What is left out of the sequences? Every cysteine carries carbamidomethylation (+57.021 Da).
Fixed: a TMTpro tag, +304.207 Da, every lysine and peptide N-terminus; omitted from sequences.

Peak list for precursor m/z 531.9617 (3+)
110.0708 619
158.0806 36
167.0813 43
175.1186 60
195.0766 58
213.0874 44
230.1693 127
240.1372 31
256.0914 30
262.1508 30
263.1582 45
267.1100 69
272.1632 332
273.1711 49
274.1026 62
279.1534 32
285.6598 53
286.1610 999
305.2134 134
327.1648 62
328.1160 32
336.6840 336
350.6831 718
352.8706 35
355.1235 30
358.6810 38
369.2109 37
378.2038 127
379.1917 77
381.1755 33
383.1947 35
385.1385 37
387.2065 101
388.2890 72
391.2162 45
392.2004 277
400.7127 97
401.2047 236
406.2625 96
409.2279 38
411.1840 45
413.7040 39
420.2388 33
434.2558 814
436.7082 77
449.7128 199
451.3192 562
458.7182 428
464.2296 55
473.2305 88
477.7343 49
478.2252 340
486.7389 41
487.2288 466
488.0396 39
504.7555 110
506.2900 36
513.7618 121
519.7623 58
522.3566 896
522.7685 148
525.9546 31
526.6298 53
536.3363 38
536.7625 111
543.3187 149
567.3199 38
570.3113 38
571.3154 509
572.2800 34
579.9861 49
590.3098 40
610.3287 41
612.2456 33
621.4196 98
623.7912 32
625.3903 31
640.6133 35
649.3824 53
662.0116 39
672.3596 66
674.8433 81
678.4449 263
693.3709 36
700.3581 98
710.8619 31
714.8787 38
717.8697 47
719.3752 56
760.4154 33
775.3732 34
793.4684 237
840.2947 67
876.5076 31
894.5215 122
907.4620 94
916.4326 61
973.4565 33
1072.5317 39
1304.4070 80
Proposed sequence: EHETN(deam)GVAK
Match confidence: firm
Elemental formula: C56[13C]14H114N14[15N]4O23 | Calculated mass: 1592.8655 Da | Precursor mass error: -1.4 ppm | Share of listed intensity explained: 68% | Bonds covered: 8 of 8 | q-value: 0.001 | Taxon: Homo sapiens | Measured neutral mass: 1592.863 Da | Order not shown by the fragments: none
Assigned peaks: 451.3192 is y1+; 522.3566 is y2+; 621.4196 is y3+; 678.4449 is y4+; 793.4684 is y5+; 894.5215 is y6+; 434.2558 is b1+; 571.3154 is b2+; 286.1610 is b2++; 700.3581 is b3+; 350.6831 is b3++; 401.2047 is b4++; 916.4326 is b5+; 458.7182 is b5++; 973.4565 is b6+; 487.2288 is b6++; 1072.5317 is b7+; 536.7625 is b7++; 572.2800 is b8++; 876.5076 is y6-H2O+; 392.2004 is b4-H2O++; 449.7128 is b5-H2O++; 478.2252 is b6-H2O++; 406.2625 is a1+; 543.3187 is a2+; 672.3596 is a3+; 525.9546 is p-H2O+++; 256.0914 is int(TN(deam)G-H2O); 267.1100 is int(HE); 274.1026 is int(TN(deam)G); 110.0708 is H immonium; 305.2134 is tag ion

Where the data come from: Source organism: Homo sapiens. Experimental condition: run type: fraction series; material: spinal cord tissue; extract: high-pH reversed-phase peptide fraction; fraction: 43. The digesting enzyme was trypsin. Fragmentation: HCD; instrument: Orbitrap Astral.